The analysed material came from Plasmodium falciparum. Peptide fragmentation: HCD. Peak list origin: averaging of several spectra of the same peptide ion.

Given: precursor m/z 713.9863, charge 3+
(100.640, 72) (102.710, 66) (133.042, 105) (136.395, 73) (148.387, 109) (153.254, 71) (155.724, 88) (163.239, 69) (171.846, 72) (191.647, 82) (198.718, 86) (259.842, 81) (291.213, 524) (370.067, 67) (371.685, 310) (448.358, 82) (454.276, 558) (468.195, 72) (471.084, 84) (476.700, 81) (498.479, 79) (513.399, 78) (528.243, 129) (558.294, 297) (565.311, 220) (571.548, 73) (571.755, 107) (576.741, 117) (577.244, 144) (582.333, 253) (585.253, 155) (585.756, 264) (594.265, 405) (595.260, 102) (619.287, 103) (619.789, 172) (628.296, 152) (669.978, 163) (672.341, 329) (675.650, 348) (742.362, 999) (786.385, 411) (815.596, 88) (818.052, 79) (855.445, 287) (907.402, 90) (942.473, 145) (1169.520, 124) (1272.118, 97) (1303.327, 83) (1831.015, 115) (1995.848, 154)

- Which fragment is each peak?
  y1 (291.213); y2 (454.276); y3 (582.333); y4 (742.362); y4²⁺ (371.685); y5 (855.445); y6 (942.473); b4 (558.294); b5 (672.341); b6 (786.385); y3-NH3 (565.311); immonium C(cam) (133.042)

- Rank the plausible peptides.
  (+144.10)-GENINNMS(+79.97)NSLC(+57.02)QYK(+144.10)
Conf.: 90%
Other candidates: (+144.10)-GENINNMSNS(+79.97)LC(+57.02)QYK(+144.10) 10%
Same sequence; the site is what is uncertain.

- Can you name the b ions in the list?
  b4, b5 and b6.

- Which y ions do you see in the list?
  y1, y2, y3, y4, y5 and y6.

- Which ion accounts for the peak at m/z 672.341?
  The annotation at m/z 672.341 is b5, which stands for the first 5 residues (GENIN), charge 1+.